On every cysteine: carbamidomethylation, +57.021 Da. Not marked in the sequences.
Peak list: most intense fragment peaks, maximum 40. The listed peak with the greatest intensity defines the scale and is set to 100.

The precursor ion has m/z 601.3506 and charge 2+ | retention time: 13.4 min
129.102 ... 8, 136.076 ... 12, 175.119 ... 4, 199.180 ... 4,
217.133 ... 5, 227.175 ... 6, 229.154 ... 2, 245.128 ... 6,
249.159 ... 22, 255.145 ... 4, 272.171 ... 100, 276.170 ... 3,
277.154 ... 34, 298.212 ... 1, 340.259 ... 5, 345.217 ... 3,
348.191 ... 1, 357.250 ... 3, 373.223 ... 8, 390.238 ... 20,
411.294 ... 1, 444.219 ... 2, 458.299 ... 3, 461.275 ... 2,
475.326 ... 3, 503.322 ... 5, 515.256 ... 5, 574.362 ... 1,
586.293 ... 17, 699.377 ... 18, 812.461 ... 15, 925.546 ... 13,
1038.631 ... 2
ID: YLLLLAAGDPR (confidence 0.99)
Mods: none; Calculated mass: 1200.6867 Da; Intensity explained: 87%; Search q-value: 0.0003
Interpreted peaks:
129.102 ... 8 none, 136.076 ... 12 imm. Y, 175.119 ... 4 y1, 199.180 ... 4 int(LL-CO),
217.133 ... 5 none, 227.175 ... 6 int(LL), 229.154 ... 2 none, 245.128 ... 6 none,
249.159 ... 22 a2, 255.145 ... 4 y2-NH3, 272.171 ... 100 y2, 276.170 ... 3 none,
277.154 ... 34 b2, 298.212 ... 1 int(LLA), 340.259 ... 5 int(LLL), 345.217 ... 3 none,
348.191 ... 1 none, 357.250 ... 3 none, 373.223 ... 8 none, 390.238 ... 20 b3,
411.294 ... 1 int(LLLA), 444.219 ... 2 y4, 458.299 ... 3 none, 461.275 ... 2 none,
475.326 ... 3 a4, 503.322 ... 5 b4, 515.256 ... 5 y5, 574.362 ... 1 none,
586.293 ... 17 y6, 699.377 ... 18 y7, 812.461 ... 15 y8, 925.546 ... 13 y9,
1038.631 ... 2 y10

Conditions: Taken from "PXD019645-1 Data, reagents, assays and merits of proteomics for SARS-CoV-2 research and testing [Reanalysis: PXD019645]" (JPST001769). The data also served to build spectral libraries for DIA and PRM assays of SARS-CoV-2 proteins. Protein cleavage by trypsin. The instrument used was Orbitrap Fusion Lumos.